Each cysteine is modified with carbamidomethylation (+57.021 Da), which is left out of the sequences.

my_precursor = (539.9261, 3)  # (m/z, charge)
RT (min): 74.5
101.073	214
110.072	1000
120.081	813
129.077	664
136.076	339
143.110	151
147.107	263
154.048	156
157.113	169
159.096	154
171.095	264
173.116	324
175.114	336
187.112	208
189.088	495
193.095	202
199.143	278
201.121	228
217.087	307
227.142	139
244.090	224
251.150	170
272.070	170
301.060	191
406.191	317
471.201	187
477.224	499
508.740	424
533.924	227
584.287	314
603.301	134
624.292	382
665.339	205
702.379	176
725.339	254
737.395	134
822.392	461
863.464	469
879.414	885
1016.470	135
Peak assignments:
406.191 y3
477.224 y4
624.292 y5
725.339 y6
822.392 y7
879.414 y8
1016.470 y9
508.740 y9(2+)
665.339 y12(2+)
272.070 b2-17
471.201 b4-18
584.287 b5-18
533.924 precursor-18(3+)
251.150 internal LH
110.072 immonium H
120.081 immonium F
Best hit: QCSILHGPTFAACR - very high, 99%
Matched intensity: 51% | Bond coverage: 8 of 13 | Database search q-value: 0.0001 | Source protein: Mucin-5B (MUC5B, Q9HC84) | Position in protein: 1084-1097 | Observed mass: 1616.756 Da | Residues whose order the peaks leave open: Q1-C2, S3-L5, A12-R14

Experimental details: The sample was taken from Homo sapiens. Saliva in urea buffer, reduced with TCEP, alkylated with IAA, SP3 bead cleanup, trypsin/Lys-C digestion; nanoAcquity BEH C18 nanoLC (160 min gradient) coupled to Q Exactive, data-dependent top-12, label-free. The protease used was trypsin. Tandem mass spectra were obtained on Q Exactive.